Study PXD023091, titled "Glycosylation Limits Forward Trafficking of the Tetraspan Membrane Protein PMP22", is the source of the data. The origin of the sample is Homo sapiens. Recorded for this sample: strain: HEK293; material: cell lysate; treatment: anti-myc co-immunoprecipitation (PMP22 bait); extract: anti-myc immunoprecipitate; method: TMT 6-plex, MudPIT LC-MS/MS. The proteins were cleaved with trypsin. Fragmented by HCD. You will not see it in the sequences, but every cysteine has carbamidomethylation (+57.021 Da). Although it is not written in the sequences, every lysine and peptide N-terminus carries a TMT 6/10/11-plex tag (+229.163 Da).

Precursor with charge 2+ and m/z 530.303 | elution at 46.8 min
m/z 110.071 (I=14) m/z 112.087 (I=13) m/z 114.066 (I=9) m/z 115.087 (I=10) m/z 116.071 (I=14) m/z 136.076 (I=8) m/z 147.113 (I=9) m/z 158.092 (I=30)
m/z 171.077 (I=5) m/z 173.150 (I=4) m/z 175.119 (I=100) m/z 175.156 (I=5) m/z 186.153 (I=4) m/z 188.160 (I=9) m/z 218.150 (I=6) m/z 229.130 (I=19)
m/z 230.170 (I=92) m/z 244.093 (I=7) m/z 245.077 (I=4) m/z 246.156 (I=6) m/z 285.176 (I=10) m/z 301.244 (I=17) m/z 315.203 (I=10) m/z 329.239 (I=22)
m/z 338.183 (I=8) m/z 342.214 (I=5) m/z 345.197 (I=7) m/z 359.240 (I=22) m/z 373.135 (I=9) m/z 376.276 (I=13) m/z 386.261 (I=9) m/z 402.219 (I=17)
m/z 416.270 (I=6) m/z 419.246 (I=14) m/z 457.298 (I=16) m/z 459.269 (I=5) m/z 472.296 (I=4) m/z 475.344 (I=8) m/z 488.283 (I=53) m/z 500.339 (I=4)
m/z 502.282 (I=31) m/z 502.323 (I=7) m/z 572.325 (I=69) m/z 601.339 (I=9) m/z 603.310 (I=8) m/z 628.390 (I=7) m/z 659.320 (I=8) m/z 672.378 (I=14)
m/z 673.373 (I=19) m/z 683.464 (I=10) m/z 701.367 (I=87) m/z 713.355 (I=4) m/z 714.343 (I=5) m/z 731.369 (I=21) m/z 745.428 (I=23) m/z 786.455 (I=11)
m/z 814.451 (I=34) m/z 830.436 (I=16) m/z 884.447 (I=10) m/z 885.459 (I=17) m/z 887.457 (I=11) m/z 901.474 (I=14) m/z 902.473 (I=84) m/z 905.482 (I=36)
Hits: {"VQDELAR": 0.99}
Chemical formula: C42[13C]4H79N12[15N]O15
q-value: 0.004
Protein: E3 ubiquitin-protein ligase TRIM32 (TRIM32, Q13049)
Residues: 195-201
Precursor neutral mass: 1058.591 Da
Stretches of unproven order: none
Labelled peaks:
imm R-NH3: 112.087
y1-NH3+: 158.092
y1+: 175.119
y2-NH3+: 229.130
whole tag: 230.170
int QD: 244.093
int DE: 245.077
y2+: 246.156
a1+: 301.244
b1+: 329.239
y3-NH3+: 342.214
y3+: 359.240
int QDE: 373.135
b2+: 457.298
y4+: 488.283
b3+: 572.325
y5+: 603.310
a4+: 673.373
b4+: 701.367
y6-H2O+: 713.355
y6-NH3+: 714.343
y6+: 731.369
a5+: 786.455
b5+: 814.451